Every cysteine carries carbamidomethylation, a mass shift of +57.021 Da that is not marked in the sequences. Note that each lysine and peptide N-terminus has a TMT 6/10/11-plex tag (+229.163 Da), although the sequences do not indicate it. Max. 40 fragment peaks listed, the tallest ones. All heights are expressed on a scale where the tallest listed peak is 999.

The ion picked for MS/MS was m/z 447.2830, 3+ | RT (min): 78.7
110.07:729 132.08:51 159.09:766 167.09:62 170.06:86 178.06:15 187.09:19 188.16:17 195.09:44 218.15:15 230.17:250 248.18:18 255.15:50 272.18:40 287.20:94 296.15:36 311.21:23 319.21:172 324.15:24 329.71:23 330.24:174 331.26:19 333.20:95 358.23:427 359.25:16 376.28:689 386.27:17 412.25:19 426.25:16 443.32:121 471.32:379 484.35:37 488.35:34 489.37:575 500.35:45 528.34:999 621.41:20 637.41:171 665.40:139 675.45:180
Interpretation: GALGHWIK
Confidence: tentative
Runners-up: GALGHWLK (speculative)
Leucine and isoleucine cannot be told apart here.
Annotation (first sequence):
110.07 729 Imm-H
132.08 51 unassigned
159.09 766 Imm-W
167.09 62 GH-CO internal
170.06 86 unassigned
178.06 15 unassigned
187.09 19 unassigned
188.16 17 unassigned
195.09 44 GH internal
218.15 15 unassigned
230.17 250 intact tag
248.18 18 unassigned
255.15 50 unassigned
272.18 40 unassigned
287.20 94 b1
296.15 36 HW-CO internal
311.21 23 unassigned
319.21 172 unassigned
324.15 24 HW internal
329.71 23 y3-NH3++
330.24 174 a2
331.26 19 unassigned
333.20 95 b5++
358.23 427 b2
359.25 16 y1-NH3
376.28 689 y1
386.27 17 unassigned
412.25 19 unassigned
426.25 16 b6++
443.32 121 a3
471.32 379 b3
484.35 37 unassigned
488.35 34 unassigned
489.37 575 y2
500.35 45 a4
528.34 999 b4
621.41 20 unassigned
637.41 171 a5
665.40 139 b5
675.45 180 y3

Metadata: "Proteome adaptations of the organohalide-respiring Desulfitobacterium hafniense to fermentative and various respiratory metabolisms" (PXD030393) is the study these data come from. The sample under study is from Desulfitobacterium hafniense DCB-2. Proteolysis: trypsin. The instrument was Orbitrap Fusion Lumos, and the fragmentation method was HCD.